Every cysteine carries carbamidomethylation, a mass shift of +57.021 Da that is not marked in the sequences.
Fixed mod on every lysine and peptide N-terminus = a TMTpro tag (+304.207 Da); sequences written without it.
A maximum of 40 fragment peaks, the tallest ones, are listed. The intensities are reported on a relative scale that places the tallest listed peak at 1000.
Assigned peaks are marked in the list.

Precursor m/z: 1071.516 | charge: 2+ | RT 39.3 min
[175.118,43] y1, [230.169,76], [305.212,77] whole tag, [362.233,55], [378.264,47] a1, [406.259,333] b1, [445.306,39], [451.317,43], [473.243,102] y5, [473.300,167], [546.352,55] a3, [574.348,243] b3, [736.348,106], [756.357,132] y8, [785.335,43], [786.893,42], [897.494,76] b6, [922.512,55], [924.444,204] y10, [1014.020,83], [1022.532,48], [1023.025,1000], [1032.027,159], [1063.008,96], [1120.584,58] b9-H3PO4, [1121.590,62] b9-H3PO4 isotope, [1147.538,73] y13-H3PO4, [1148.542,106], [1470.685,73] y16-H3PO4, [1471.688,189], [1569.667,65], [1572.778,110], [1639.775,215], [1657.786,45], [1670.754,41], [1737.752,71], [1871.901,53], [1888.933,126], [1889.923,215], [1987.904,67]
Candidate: TPAPPEPGS[Phospho]PAPGEGPSGR
Est. probability: 0.90
Next best: none
Elemental formula: C83[13C]7H142N23[15N]2O33P
Matched intensity: 32%
Bond coverage: 7 of 18
Neutral mass: 2141.017 Da

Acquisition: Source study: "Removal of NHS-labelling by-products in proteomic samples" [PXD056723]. Species in the dataset: Homo sapiens and Bos taurus. Tryptic digests labelled with TMTpro, quenched/treated with Tris, hydroxylamine or methylamine (or methanol, ammonium hydroxide for protein mix, 3 h); channels pooled and phosphopeptides enriched with magnetic Zr IMAC beads; LC-MS/MS on Orbitrap Ascend. Sample details: strain: Expi293; material: cell line tryptic peptides; treatment: pooled quench conditions; extract: phosphopeptide enriched (Zr IMAC); pooled channels: Tris, hydroxylamine, methylamine quench. The protease used was trypsin. Spectra were recorded on Orbitrap Ascend using HCD fragmentation.